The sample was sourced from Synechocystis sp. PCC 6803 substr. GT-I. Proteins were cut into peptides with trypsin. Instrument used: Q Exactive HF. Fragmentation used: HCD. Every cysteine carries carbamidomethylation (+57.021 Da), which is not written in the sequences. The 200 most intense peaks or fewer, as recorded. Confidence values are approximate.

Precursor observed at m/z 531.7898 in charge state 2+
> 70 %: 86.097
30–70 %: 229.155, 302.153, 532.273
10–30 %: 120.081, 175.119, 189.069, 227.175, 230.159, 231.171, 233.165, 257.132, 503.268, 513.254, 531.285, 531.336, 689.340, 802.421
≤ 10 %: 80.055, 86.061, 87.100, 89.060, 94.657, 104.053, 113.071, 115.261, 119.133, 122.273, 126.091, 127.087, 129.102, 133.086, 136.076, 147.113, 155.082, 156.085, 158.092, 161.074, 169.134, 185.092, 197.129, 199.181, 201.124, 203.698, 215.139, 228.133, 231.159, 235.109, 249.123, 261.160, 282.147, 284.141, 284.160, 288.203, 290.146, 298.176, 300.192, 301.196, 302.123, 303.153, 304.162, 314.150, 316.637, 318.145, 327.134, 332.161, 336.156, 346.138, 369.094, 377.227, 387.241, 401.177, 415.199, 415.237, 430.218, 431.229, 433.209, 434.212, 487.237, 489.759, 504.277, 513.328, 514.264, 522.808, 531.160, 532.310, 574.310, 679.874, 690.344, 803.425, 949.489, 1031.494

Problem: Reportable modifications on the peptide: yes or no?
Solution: No, there is none to report.

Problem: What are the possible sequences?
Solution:
#1 IFLDVNWR [99%]

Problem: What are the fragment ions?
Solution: 86.097 is Imm-L/I | 120.081 is Imm-F | 802.421 is y6 | 233.165 is a2 | 689.340 is y5 | 175.119 is y1 | 261.160 is b2 | 574.310 is y4 | 803.425 is y6 isotope | 949.489 is y7 | 87.100 is Imm-L/I isotope | 690.344 is y5 isotope | 158.092 is y1-NH3

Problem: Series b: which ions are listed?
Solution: b2.

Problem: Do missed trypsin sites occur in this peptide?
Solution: It has none.